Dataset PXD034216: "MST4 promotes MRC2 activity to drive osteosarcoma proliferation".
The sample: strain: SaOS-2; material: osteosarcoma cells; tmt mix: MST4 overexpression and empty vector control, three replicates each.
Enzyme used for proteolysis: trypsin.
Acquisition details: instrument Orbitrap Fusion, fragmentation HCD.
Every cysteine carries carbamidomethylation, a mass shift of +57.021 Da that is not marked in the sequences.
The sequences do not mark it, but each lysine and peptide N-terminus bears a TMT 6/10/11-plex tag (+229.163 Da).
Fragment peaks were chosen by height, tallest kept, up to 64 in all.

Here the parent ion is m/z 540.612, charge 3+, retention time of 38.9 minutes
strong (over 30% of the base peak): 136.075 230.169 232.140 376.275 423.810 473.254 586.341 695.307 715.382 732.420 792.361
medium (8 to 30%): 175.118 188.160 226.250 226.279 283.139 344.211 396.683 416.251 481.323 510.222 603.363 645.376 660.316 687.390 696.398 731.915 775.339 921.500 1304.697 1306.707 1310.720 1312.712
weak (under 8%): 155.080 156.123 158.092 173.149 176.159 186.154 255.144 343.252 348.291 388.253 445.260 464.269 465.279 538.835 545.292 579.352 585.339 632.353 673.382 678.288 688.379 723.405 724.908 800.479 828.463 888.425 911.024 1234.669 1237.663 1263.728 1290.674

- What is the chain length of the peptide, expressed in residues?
  12 residues long.

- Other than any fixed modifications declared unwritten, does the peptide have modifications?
  No, nothing to report.

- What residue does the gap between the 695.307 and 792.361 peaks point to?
  Observed 97.054, residue mass 97.053, matched to proline (P).

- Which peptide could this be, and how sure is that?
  {"NELEIPGQYDGR": "99%"}

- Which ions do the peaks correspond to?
  Imm-Y (136.075); int PG (155.080); y1-NH3 (158.092); y1 (175.118); intact tag (230.169); y2 (232.140); int PGQ (283.139); b1 (344.211); y7++ (396.683); a2 (445.260); b2 (473.254); b3 (586.341); y6-NH3 (678.288); y6 (695.307); b4 (715.382); y7-NH3 (775.339); y7 (792.361); b5 (828.463); y8-NH3 (888.425)